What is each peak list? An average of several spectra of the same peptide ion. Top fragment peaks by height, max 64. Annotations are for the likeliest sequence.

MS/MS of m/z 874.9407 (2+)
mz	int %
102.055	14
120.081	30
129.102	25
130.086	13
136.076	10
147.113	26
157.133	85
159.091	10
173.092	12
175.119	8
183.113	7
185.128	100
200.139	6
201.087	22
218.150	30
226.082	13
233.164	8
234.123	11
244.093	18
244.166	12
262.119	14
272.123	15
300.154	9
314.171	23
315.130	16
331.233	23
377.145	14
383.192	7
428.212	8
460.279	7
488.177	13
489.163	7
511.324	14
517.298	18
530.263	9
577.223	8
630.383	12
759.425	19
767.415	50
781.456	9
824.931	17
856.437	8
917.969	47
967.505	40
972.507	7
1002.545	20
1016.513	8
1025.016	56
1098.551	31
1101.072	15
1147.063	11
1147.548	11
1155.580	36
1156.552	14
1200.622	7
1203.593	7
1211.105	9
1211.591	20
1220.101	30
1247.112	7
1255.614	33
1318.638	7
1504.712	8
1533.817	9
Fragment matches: 147.113 is y1 +K | 244.166 is y2 +P | 511.324 is y5 +PVA | 272.123 is b3 +GDV | 129.102 is y1-H2O | 130.086 is y1-NH3 | 530.263 is b5-H2O | 102.055 is E immonium | 120.081 is F immonium | 136.076 is Y immonium
Proposed peptides:
#1 GDVIYDIEQ(+0.98)GFPVAPK	90%
Mods: deamidation on Q9
Calculated monoisotopic mass: 1747.8669 Da
Bonds covered: 4 of 15
Organism: Escherichia coli
Residues the ladder does not order: G1-V3, I4-F11, P12-A14

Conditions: The sample derives from Escherichia coli. Fragmentation was done with HCD.